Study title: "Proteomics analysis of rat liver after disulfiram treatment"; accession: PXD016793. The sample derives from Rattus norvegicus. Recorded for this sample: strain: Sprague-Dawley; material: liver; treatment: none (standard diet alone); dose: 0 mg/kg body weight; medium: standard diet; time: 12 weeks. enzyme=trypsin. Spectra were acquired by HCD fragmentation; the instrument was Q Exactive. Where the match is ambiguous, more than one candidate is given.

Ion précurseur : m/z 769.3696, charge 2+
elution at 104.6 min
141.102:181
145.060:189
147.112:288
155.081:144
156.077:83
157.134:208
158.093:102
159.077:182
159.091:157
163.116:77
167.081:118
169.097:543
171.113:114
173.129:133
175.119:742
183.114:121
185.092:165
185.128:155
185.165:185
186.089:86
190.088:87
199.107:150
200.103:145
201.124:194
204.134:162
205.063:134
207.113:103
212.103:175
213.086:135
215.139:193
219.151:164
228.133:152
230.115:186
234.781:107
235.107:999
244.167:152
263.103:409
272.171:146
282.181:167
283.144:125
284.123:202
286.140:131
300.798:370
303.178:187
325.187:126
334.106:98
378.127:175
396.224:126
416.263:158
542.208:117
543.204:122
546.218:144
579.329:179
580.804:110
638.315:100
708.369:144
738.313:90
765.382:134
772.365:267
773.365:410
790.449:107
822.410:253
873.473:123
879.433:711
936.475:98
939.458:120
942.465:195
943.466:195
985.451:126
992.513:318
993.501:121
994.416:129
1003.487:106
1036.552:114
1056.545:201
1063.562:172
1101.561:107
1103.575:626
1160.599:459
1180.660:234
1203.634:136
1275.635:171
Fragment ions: {"a2": 235.107, "y1": 175.119, "y6": 879.433, "y9": 1160.599, "b2": 263.103, "y7": 992.513, "int. DPA": 284.123, "y2": 303.178, "y4": 579.329, "b3": 378.127, "y8": 1063.562, "y10": 1275.635, "int. PAI": 282.181, "y3": 416.263, "b5": 546.218, "y5": 765.382, "int. PAIN": 396.224, "y9^2": 580.804, "y1-NH3": 158.093, "y10^2": 638.315}
Peptide: DFDPAINE(cam)YIQR
Confidence in the match: moderate, 70%
Other possibilities: other (very weak, 30%)
Measured neutral mass: 1536.725 Da